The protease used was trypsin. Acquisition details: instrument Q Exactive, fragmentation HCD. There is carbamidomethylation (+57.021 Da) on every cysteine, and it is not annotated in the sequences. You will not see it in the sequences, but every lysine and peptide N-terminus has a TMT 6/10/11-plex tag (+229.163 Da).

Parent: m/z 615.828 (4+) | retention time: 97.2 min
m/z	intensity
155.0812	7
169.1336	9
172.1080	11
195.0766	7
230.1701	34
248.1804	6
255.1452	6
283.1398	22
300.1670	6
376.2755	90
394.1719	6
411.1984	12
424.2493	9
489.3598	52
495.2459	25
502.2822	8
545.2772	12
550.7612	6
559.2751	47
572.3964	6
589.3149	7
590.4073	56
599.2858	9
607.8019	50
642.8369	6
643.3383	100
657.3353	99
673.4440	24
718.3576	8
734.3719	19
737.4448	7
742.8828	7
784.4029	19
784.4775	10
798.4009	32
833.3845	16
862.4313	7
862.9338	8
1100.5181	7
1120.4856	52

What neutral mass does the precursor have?
The value is 2459.283 Da, the product of (m/z − 1.00728) and 4.

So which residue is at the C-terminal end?
That is lysine (K).

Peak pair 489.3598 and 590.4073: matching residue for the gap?
Spacing 101.0475 -> threonine (T), residue mass 101.0477.

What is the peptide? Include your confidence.
SGQSEDRQPVPGQQM(+15.99)TLK, high, 99%

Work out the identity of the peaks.
ion	m/z
y_1+	376.2755
y_2+	489.3598
y_3+	590.4073
y_4+	737.4448
b_3+	502.2822
b_4+	589.3149
b_5+	718.3576
b_6+	833.3845
b_7++	495.2459
b_8++	559.2751
b_9++	607.8019
b_10++	657.3353
b_12++	734.3719
b_13++	798.4009
b_14++	862.4313
y_3-H2O+	572.3964
y_4-CH4SO+	673.4440
y_5-H2O++	424.2493
b_8-NH3+	1100.5181
b_8-NH3++	550.7612
b_9-NH3++	599.2858
int(PG)	155.0812
int(PGQ)	283.1398
int(PGQQ)	411.1984
tag ion	230.1701
b_14++ isotope	862.9338

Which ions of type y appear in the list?
y1, y2, y3 and y4.

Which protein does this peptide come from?
Complement C3 (C3, P01024), residues 567 to 584.

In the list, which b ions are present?
b3, b4, b5, b6, b7, b8, b9, b10, b12, b13 and b14.